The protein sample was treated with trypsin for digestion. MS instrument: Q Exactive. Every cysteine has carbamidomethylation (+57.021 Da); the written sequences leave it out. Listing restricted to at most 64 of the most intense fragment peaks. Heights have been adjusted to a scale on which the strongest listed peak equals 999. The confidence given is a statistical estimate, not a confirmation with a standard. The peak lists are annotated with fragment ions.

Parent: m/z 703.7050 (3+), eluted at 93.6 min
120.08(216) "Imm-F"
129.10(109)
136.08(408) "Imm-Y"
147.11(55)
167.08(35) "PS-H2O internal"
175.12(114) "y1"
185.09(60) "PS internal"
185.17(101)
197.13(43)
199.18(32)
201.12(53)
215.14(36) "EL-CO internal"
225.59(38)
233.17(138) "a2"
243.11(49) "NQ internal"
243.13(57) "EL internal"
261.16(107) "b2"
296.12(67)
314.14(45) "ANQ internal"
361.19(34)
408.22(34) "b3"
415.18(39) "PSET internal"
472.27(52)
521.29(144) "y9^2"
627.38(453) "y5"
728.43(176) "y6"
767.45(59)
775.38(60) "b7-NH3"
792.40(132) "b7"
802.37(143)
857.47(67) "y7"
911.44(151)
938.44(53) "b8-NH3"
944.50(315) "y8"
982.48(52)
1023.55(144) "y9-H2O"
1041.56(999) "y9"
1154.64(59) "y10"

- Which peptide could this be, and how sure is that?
  IFFANQAYLPSETPELLR [0.99]

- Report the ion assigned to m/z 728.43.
  m/z 728.43 represents y6, namely the last 6 residues (TPELLR), charge 1+.